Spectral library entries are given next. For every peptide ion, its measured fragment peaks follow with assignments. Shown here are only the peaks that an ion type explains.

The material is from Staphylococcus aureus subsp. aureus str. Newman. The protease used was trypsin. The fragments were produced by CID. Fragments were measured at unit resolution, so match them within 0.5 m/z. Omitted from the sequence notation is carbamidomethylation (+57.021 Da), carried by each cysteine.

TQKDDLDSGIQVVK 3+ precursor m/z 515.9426
230.13 177 b(2)
351.21 186 b(6)^2
365.78 346 y(7)^2
408.72 999 b(7)^2
423.33 250 y(8)^2
452.18 394 b(8)^2
473.34 686 y(4)
480.70 154 b(9)^2
586.35 314 y(5)
588.37 218 b(5)
650.00 488 y(12)-18^2
658.79 985 y(12)^2
691.43 348 b(13)-18^2
700.38 373 b(13)^2
701.39 458 b(6)
723.08 151 y(13)^2
730.47 872 y(7)
816.46 399 b(7)
845.47 394 y(8)
960.49 172 b(9)
Confidence in the match: 99%

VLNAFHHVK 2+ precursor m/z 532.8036
185.08 138 a(2)
213.07 151 b(2)
228.15 40 y(2)-18
246.18 60 y(2)
299.16 29 a(3)
327.15 144 b(3)
369.64 35 y(6)^2
383.21 198 y(3)
384.25 30 y(3) iso1
398.22 62 b(4)
426.82 748 y(7)^2
459.79 80 b(8)^2
483.21 427 y(8)^2
502.27 22 y(4)-18
520.33 258 y(4)
521.32 91 y(4) iso1
523.91 999 precursor-18^2
667.36 368 y(5)
668.31 72 y(5) iso1
682.38 148 b(6)
683.31 34 b(6) iso1
738.39 263 y(6)
739.44 59 y(6) iso1
819.37 240 b(7)
820.45 69 b(7) iso1
834.46 45 y(7)-18
852.43 709 y(7)
853.44 231 y(7) iso1
918.47 294 b(8)
919.53 108 b(8) iso1
Confidence in the match: 99%

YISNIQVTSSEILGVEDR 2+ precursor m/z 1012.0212
419.22 393 y(3)
575.28 615 y(5)
576.22 129 y(5) iso1
591.48 192 b(5)
688.46 537 y(6)
689.38 180 y(6) iso1
818.48 233 b(7)
1003.21 113 precursor-18^2
1017.69 135 y(9)
1104.66 382 y(10)
1105.71 209 y(10) iso1
1187.68 131 y(11)-18
1205.76 999 y(11)
1206.80 484 y(11) iso1
1304.83 462 y(12)
1305.85 270 y(12) iso1
1335.86 279 b(12)
1336.84 113 b(12) iso1
1431.98 126 b(13)-17
1432.92 763 y(13)
1433.82 316 y(13) iso1
1448.83 305 b(13)
1449.90 157 b(13) iso1
1605.01 289 b(15)
1605.98 125 b(15) iso1
Confidence in the match: 99%

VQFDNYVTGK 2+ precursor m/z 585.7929
211.09 56 b(2)-17
228.07 162 b(2)
305.16 64 y(3)
375.29 42 b(3)
404.30 32 y(4)
536.40 88 y(9)^2
567.47 53 y(5)
576.61 137 precursor-18^2
681.36 46 y(6)
796.38 133 y(7)
797.55 13 y(7) iso1
849.55 38 b(7)-17
866.46 29 b(7)
943.51 999 y(8)
944.44 43 y(8) iso1
967.64 21 b(8)
Confidence in the match: 99%

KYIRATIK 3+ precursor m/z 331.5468
129.10 93 y(1)-18
147.11 66 y(1)
260.21 38 y(2)
316.69 999 b(5)^2
325.62 120 precursor-18^3
361.28 95 y(3)
414.70 97 b(7)-18^2
423.94 120 b(7)^2 or y(7)-18^2
Confidence in the match: 98%